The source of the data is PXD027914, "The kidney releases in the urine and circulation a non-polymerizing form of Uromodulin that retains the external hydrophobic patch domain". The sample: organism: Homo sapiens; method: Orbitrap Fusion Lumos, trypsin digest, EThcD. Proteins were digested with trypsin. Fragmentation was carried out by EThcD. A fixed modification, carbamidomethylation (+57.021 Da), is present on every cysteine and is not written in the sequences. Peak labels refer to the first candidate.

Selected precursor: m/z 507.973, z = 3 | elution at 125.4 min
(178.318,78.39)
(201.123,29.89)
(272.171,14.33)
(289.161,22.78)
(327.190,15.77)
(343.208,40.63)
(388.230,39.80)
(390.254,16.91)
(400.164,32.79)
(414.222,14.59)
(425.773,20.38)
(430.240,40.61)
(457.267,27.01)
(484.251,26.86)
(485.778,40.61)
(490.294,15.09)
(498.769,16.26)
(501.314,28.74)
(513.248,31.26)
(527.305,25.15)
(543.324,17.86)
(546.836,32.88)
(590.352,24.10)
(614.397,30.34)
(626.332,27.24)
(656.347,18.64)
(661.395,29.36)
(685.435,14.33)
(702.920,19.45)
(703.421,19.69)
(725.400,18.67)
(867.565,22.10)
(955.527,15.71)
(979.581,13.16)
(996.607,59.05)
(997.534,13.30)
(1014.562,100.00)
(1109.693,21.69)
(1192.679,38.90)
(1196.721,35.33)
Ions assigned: y2 +PR (272.171); y3 +A (343.208); y4 +S (430.240); y5 +L (543.324); y13^2 (661.395); z3 +APR (327.190); z4 +S (414.222); z5 +L (527.305); z6 +E (656.347); z12 (1192.679); z14^2 +VI (702.920); b2 +TV (201.123); b10 (979.581); c9 (867.565); c10 +E (996.607); c11 +L (1109.693); c12 +S (1196.721); y7-H2O (725.400); z14^2 M+1 (703.421)
Sequence: TVIAAPLIAELSAPR
Certainty: very high
Theoretical neutral mass: 1520.8926 Da; Matched intensity: 43%; Bonds covered: 8 of 14; Measured neutral mass: 1520.897 Da